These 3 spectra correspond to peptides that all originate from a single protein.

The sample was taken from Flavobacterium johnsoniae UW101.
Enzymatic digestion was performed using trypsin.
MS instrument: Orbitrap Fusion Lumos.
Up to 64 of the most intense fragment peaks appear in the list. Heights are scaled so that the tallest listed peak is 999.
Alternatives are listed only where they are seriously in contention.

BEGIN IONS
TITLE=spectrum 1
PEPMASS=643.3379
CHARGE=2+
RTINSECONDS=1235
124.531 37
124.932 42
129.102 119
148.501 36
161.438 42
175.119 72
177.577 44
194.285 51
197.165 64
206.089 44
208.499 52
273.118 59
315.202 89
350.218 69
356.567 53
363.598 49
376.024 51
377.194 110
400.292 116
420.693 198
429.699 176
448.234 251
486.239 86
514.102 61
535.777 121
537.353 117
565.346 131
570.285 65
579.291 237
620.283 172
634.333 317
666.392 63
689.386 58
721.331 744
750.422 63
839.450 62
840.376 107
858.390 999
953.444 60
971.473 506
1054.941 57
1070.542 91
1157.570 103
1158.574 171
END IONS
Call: KSVLHTGDC[Carbamidomethyl]LR [99%]
Fragment annotation:
175.119,y1
448.234,y3
620.283,y5
721.331,y6
858.390,y7
429.699,y7++
971.473,y8
486.239,y8++
1070.542,y9
535.777,y9++
1157.570,y10
579.291,y10++
315.202,b3
565.346,b5
666.392,b6
840.376,y7-H2O
420.693,y7-H2O++
570.285,y10-H2O++
537.353,a5
634.333,precursor-H2O++
350.218,int(VLH)

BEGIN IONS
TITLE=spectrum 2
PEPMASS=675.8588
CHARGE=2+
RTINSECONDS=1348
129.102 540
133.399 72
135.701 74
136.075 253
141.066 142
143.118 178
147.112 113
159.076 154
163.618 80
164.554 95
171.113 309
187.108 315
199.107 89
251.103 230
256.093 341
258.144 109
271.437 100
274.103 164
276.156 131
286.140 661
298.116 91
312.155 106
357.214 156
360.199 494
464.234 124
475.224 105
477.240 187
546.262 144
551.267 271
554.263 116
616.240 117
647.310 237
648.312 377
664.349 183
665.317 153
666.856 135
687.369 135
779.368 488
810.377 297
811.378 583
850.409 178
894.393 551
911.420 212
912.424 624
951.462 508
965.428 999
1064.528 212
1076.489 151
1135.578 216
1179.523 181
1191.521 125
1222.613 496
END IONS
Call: KSALTADISSTEK [99%]
Fragment annotation:
147.112,y1
276.156,y2
464.234,y4
551.267,y5
664.349,y6
779.368,y7
850.409,y8
951.462,y9
1064.528,y10
1135.578,y11
1222.613,y12
687.369,b7
129.102,y1-H2O
258.144,y2-H2O
199.107,b2-NH3
666.856,precursor-H2O++
357.214,int(ALTA)

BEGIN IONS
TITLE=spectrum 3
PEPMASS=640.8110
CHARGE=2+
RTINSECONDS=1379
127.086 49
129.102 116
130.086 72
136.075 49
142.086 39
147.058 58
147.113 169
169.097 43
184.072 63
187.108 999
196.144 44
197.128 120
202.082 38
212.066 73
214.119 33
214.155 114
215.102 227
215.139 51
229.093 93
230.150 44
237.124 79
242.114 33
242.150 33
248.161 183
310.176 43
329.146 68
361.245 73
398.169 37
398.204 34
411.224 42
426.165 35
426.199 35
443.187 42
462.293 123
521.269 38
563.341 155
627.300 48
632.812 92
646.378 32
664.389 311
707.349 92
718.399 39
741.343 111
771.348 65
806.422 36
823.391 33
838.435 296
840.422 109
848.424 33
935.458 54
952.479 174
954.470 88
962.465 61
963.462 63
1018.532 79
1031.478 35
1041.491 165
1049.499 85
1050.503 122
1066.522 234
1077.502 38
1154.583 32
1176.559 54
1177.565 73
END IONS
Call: DVNNC[Propionamide]TTTLTK [90%]
Fragment annotation:
147.113,y1
248.161,y2
361.245,y3
462.293,y4
563.341,y5
664.389,y6
838.435,y7
952.479,y8
1066.522,y9
215.102,b2
329.146,b3
443.187,b4
129.102,y1-H2O
130.086,y1-NH3
230.150,y2-H2O
646.378,y6-H2O
935.458,y8-NH3
1049.499,y9-NH3
426.165,b4-NH3
187.108,a2
197.128,int(TL-H2O)
214.119,int(VN)
215.139,int(TL)
229.093,int(NN)

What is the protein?
Two component regulator three Y domain protein (Fjoh_0602, A5FMD2).